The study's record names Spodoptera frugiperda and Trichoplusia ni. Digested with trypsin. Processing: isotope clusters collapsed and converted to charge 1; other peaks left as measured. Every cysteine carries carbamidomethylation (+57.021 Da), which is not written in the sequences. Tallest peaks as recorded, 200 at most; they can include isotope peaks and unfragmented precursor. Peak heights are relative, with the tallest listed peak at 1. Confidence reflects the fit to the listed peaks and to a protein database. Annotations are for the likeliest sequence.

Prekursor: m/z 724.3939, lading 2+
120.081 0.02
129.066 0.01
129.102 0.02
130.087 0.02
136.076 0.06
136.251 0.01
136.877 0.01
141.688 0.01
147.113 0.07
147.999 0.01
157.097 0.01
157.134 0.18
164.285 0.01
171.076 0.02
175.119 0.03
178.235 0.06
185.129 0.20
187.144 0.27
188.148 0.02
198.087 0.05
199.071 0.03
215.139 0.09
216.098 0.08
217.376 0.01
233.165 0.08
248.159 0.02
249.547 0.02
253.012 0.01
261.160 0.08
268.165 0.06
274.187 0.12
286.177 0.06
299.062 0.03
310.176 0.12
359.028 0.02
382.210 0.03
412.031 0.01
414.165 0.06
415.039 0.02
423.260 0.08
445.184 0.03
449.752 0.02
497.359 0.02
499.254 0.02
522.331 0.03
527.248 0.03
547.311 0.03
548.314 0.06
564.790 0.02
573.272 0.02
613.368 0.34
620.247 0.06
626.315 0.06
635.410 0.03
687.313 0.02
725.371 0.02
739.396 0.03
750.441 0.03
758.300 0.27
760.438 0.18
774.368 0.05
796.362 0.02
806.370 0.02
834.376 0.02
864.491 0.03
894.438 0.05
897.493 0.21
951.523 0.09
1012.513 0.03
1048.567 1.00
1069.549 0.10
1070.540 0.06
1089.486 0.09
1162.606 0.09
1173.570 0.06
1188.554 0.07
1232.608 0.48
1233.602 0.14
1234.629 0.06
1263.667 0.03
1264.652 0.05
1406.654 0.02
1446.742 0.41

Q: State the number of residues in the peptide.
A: 13 amino acid residues.

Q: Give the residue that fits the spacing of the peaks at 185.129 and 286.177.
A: Subtraction gives 101.048, which matches the residue mass of threonine (T) (101.048).

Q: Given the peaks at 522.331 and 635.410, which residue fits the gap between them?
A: The step is 113.079; leucine or isoleucine (L/I) has residue mass 113.084 and matches it.

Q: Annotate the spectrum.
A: 129.102 is y1-H2O | 130.087 is y1-NH3 | 136.076 is immonium Y | 147.113 is y1 | 157.134 is a2 | 185.129 is b2 | 268.165 is b3-H2O | 286.177 is b3 | 310.176 is y2 | 382.210 is b4-H2O | 414.165 is int(PSND) | 423.260 is y3 | 522.331 is y4 | 527.248 is int(PSNDL) | 626.315 is int(PSNDLV) | 635.410 is y5 | 750.441 is y6 | 864.491 is y7 | 951.523 is y8 | 1048.567 is y9 | 1162.606 is y10 | 1263.667 is y11

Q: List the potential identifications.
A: ALTNPSNDLVLYK
Conf.: 99%
Competing matches: none